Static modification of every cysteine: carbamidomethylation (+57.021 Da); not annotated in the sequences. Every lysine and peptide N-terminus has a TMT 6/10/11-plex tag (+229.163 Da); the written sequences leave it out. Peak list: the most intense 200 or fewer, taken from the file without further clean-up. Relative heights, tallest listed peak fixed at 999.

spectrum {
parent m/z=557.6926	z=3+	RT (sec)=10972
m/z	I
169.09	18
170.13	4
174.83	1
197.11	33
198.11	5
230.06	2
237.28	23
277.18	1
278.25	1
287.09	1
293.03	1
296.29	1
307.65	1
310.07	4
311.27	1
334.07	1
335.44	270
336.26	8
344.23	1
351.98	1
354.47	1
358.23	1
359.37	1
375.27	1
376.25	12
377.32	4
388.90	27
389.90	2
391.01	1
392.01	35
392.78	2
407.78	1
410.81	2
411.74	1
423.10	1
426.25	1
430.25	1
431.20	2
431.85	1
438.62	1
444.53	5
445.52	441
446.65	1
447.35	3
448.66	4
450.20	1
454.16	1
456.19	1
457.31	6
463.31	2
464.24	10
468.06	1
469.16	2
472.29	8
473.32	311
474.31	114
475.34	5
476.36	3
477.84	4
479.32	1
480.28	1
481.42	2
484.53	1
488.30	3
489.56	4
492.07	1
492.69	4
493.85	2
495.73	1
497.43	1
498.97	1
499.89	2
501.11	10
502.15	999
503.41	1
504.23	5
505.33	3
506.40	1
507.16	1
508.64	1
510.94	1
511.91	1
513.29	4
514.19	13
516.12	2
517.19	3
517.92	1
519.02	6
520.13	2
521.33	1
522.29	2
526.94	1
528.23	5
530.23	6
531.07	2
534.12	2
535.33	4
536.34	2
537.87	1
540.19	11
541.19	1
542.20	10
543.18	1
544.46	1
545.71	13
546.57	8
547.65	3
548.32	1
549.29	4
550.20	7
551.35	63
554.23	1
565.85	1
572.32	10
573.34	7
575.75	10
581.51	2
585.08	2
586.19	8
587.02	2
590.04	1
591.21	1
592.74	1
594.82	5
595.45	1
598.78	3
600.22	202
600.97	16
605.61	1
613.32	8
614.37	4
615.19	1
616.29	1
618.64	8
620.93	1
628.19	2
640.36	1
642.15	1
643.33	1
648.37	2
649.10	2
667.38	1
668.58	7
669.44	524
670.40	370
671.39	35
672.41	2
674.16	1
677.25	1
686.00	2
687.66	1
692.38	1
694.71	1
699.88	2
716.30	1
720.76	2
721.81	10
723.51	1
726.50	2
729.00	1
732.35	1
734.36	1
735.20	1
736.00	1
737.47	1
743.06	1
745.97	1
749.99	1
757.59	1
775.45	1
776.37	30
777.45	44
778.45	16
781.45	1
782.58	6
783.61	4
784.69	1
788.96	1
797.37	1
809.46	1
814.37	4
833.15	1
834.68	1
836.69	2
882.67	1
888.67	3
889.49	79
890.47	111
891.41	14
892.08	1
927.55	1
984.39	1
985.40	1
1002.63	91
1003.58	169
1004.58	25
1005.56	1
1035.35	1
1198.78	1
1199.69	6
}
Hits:
#1 VNAVYLLPVPK 0.99
Chemical formula: C75[13C]8H137N15[15N]2O18 | Theoretical neutral mass: 1670.0537 Da | Mass error: +1.4 ppm | Backbone bonds with an ion: 4 of 10 | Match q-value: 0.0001 | Taxon: Homo sapiens
Identified fragments:
237.28 y2++
335.44 y4++
388.90 b5++
392.01 y5++
445.52 b6++
473.32 y2
474.31 y2 13C
502.15 b7++
600.22 b9++
669.44 y4
776.37 b5
889.49 b6
1002.63 b7

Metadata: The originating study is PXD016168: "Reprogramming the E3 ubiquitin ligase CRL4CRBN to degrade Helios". The sample was sourced from Homo sapiens. Recorded for this sample: run type: fraction series; strain: Jurkat; material: cells; health: T-cell acute lymphoblastic leukemia cell line; time: 4 hours; tmt channels: vehicle (DMSO) x3, ALV1 1 µM, ALV2 1 µM; fraction: 6. The enzyme used for digestion was trypsin. How were the spectra acquired? On Orbitrap Fusion Lumos, using CID. The fragment scans are low resolution (about ±0.5 m/z).